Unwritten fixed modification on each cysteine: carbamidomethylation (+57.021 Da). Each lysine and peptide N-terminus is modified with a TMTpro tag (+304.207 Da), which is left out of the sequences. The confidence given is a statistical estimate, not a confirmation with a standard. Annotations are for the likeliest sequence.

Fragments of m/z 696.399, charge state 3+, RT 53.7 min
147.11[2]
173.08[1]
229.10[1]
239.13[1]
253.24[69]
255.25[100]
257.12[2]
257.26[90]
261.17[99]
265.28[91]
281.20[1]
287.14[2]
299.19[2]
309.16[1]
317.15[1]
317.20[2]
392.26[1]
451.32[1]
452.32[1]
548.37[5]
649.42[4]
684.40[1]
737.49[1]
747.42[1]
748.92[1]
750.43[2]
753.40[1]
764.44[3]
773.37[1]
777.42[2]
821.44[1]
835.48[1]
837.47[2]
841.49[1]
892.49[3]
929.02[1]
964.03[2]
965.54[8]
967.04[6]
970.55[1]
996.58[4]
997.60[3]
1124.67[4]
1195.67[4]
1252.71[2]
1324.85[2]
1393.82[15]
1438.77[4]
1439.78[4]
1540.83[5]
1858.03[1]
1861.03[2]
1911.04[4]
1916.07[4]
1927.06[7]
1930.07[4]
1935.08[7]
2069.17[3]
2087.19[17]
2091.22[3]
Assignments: 451.32 y1, 548.37 y2, 649.42 y3, 764.44 y4, 835.48 y5, 892.49 y6, 1252.71 b7, 1438.77 b9, 747.42 y4-NH3, 2087.19 prec, 1439.78 b9 isotope
Top candidate: KGSDQAGADTPK
P(correct): 90%
Could also be: -
PTMs: only the fixed ones
Elemental formula: C71[13C]21H154N18[15N]6O29
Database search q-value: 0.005
Observed mass: 2086.175 Da
Order not shown by the fragments: K1-A6

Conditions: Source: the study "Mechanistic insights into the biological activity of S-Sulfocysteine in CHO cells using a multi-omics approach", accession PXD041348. The sample originates from Cricetulus griseus. Conditions of this sample: run type: fraction series; strain: CHO-K1 GS; material: cells; extract: tryptic peptides, high pH reversed-phase fraction; fraction: fraction 3. Digestion enzyme: trypsin. Instrument = timsTOF Pro.